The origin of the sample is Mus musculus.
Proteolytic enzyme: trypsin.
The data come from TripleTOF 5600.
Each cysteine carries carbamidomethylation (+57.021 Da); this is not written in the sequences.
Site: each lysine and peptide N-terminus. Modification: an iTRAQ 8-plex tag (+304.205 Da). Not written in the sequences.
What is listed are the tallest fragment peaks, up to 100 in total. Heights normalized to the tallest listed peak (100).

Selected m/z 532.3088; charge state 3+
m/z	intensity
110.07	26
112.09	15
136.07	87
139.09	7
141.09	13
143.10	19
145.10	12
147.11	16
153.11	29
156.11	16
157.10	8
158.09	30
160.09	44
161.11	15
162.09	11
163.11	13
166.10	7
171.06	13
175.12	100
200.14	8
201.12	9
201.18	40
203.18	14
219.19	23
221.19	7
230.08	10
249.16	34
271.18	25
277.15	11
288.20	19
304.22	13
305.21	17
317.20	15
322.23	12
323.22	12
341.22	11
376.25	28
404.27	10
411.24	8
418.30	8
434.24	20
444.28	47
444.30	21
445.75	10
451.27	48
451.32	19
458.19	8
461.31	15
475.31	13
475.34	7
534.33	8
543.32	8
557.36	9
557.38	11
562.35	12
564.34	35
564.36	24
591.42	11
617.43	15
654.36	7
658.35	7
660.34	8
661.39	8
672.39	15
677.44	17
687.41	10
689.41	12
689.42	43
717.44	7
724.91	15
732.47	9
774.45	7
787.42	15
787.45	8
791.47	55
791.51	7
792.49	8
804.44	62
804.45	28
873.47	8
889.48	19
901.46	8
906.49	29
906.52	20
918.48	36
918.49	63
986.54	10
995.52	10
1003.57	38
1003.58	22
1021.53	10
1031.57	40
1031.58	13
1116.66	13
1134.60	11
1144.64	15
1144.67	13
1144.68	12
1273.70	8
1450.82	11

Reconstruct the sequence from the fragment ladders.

The precursor ion (m/z 532.3088, charge 3+) has a neutral mass of 1593.905 Da.

y-ion ladder, read starting at the C-terminus, from H2O plus a proton (19.018):
y1 175.12: +156.10 = R
y2 288.20: +113.08 = L/I
y3 451.27: +163.07 = Y
y4 564.36: +113.09 = L/I
y5 677.44: +113.08 = L/I
y6 791.47: +114.03 = N
y7 906.49: +115.02 = D
y8 1021.53: +115.04 = D
y9 1134.60: +113.07 = L/I
Gap from the last y ion to MH+: 460.31 = R with the terminal +304.21

b ions in order from the N-terminus, measured from a proton (1.007):
b1 461.31: +460.30 = R with the terminal +304.21
b3 689.42: +228.11 = maybe D + L/I, or E + V, or M + P; order not shown
b4 804.45: +115.03 = D
b5 918.49: +114.04 = N
b6 1031.58: +113.09 = L/I
b7 1144.67: +113.09 = L/I
Delta mass, final b ion to full peptide (MH+ minus water): 432.23 = residues left unassigned

Spectrum assigned to RLDDNLLYLR (calc. 1593.915 Da). The ladders do not distinguish L from I.

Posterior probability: 0.99
Identified fragments: 175.12: y1, 288.20: y2, 451.27: y3, 564.36: y4, 677.44: y5, 791.47: y6, 906.49: y7, 1021.53: y8, 1134.60: y9, 461.31: b1, 689.42: b3, 804.45: b4, 918.49: b5, 1031.58: b6, 1144.67: b7, 654.36: b8^2+, 158.09: y1-17, 271.18: y2-17, 434.24: y3-17, 774.45: y6-17, 889.48: y7-17, 557.38: b2-17, 672.39: b3-17, 787.42: b4-17, 901.46: b5-17, 1003.58: a6, 1116.66: a7, 458.19: int. LDDN, 112.09: R-17 immonium, 136.07: Y immonium